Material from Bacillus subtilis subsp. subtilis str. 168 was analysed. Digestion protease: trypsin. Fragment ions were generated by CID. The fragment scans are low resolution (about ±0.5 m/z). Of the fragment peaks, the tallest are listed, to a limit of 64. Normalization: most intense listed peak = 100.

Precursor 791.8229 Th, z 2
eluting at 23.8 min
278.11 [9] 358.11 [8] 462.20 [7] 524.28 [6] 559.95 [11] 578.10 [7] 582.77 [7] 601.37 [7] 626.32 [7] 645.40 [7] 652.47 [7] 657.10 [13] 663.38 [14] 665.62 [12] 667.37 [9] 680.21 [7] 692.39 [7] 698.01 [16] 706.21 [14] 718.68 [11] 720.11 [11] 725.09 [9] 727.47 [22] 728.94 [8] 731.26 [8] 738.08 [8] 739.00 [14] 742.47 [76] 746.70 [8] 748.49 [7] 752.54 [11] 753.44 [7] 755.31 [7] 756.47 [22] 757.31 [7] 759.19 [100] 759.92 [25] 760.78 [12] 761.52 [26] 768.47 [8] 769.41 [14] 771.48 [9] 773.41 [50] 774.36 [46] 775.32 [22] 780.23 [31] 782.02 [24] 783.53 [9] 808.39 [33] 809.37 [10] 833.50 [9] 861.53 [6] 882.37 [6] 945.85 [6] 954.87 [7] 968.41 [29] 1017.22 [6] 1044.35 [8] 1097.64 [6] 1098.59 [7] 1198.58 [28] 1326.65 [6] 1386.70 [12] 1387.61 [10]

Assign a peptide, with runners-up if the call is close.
{"VPGMTEC[+57.0215]PSC[+57.0215]GEMK": "99%"}

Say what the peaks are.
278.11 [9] [y2] 358.11 [8] [unassigned] 462.20 [7] [unassigned] 524.28 [6] [unassigned] 559.95 [11] [unassigned] 578.10 [7] [unassigned] 582.77 [7] [unassigned] 601.37 [7] [unassigned] 626.32 [7] [unassigned] 645.40 [7] [unassigned] 652.47 [7] [unassigned] 657.10 [13] [unassigned] 663.38 [14] [unassigned] 665.62 [12] [y11 2+] 667.37 [9] [unassigned] 680.21 [7] [unassigned] 692.39 [7] [unassigned] 698.01 [16] [unassigned] 706.21 [14] [unassigned] 718.68 [11] [unassigned] 720.11 [11] [unassigned] 725.09 [9] [unassigned] 727.47 [22] [unassigned] 728.94 [8] [unassigned] 731.26 [8] [unassigned] 738.08 [8] [unassigned] 739.00 [14] [unassigned] 742.47 [76] [y13 2+] 746.70 [8] [unassigned] 748.49 [7] [unassigned] 752.54 [11] [unassigned] 753.44 [7] [unassigned] 755.31 [7] [unassigned] 756.47 [22] [unassigned] 757.31 [7] [unassigned] 759.19 [100] [unassigned] 759.92 [25] [unassigned] 760.78 [12] [unassigned] 761.52 [26] [unassigned] 768.47 [8] [unassigned] 769.41 [14] [unassigned] 771.48 [9] [unassigned] 773.41 [50] [unassigned] 774.36 [46] [unassigned] 775.32 [22] [unassigned] 780.23 [31] [unassigned] 782.02 [24] [unassigned] 783.53 [9] [unassigned] 808.39 [33] [y7] 809.37 [10] [y7 isotope] 833.50 [9] [unassigned] 861.53 [6] [unassigned] 882.37 [6] [unassigned] 945.85 [6] [unassigned] 954.87 [7] [unassigned] 968.41 [29] [y8] 1017.22 [6] [unassigned] 1044.35 [8] [unassigned] 1097.64 [6] [unassigned] 1098.59 [7] [unassigned] 1198.58 [28] [y10] 1326.65 [6] [unassigned] 1386.70 [12] [y12] 1387.61 [10] [y12 isotope]

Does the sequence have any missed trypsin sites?
No missed sites.

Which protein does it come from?
Large ribosomal subunit protein bL32 (rpmF, O34687), residues 24 to 37.

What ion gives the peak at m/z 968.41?
You are looking at y8 at m/z 968.41, which corresponds to the last 8 residues (CPSCGEMK), charge 1+.

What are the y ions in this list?
y2, y7, y8, y10, y11, y12 and y13.